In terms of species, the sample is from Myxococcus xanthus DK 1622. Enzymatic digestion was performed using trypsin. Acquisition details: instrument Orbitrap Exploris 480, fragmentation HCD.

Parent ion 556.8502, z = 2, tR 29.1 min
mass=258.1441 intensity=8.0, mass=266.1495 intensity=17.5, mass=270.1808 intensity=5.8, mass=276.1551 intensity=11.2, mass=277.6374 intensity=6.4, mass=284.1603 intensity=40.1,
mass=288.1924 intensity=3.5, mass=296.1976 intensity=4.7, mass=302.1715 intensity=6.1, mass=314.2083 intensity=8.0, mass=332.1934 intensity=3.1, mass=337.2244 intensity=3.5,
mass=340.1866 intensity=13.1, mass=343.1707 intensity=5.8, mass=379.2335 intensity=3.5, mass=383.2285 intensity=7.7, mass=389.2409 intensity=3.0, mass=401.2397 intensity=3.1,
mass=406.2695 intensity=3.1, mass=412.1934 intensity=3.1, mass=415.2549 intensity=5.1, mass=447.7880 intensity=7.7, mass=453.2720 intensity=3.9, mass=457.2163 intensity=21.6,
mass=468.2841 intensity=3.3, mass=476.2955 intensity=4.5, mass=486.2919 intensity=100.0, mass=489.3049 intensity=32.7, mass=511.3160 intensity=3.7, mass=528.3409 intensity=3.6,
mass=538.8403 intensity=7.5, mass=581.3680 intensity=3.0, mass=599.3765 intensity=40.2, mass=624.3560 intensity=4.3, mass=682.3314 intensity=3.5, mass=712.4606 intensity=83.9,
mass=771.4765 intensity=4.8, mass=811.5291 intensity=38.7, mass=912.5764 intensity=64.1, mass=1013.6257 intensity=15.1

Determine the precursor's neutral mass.
1111.686 Da = 2 × (m/z − 1.00728).

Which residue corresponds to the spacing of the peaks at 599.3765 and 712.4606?
The residue matching the gap of 113.0841 is leucine or isoleucine (L/I), residue mass 113.0841.

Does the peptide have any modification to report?
No, none.

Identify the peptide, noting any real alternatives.
  VTTVLLPLEK (very high)

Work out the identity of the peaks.
258.1441 is y2-H2O, 276.1551 is y2, 284.1603 is b3-H2O, 296.1976 is internal TVL-H2O, 302.1715 is b3, 314.2083 is internal TVL, 340.1866 is internal PLE, 383.2285 is b4-H2O, 389.2409 is y3, 401.2397 is b4, 406.2695 is y7²⁺, 415.2549 is internal TTVL, 447.7880 is y8-H2O²⁺, 453.2720 is internal LPLE, 468.2841 is y4-H2O, 486.2919 is y4, 581.3680 is y5-H2O, 599.3765 is y5, 712.4606 is y6, 811.5291 is y7, 912.5764 is y8, 1013.6257 is y9